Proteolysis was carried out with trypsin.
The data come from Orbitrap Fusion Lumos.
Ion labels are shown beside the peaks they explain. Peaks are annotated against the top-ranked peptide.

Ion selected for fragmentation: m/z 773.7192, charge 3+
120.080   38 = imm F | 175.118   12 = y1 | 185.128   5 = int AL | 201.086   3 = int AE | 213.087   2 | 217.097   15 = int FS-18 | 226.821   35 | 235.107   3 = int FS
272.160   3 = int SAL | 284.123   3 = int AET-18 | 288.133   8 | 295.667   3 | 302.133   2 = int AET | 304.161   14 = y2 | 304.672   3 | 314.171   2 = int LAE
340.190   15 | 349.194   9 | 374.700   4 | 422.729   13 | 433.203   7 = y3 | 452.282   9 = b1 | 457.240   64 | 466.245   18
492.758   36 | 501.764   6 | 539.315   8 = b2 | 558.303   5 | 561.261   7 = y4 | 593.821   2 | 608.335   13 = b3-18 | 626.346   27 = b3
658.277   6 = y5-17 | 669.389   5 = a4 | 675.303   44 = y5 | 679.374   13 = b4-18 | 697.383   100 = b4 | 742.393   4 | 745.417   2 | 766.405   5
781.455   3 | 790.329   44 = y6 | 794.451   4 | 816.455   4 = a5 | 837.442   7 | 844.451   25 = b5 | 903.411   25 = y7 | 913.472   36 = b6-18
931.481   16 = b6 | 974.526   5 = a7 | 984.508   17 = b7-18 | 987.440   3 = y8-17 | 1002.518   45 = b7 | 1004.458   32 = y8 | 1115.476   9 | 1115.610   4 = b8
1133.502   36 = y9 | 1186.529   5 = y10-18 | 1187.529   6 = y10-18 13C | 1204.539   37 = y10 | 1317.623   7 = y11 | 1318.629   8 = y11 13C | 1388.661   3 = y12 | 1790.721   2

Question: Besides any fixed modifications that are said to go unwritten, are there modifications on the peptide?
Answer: Yes, this peptide carries a TMTpro tag on the N-terminus.

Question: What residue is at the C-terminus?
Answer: Arginine (R)

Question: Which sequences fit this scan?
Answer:
* (tmtpro)-FSSAFSALAETLDNQEER | confident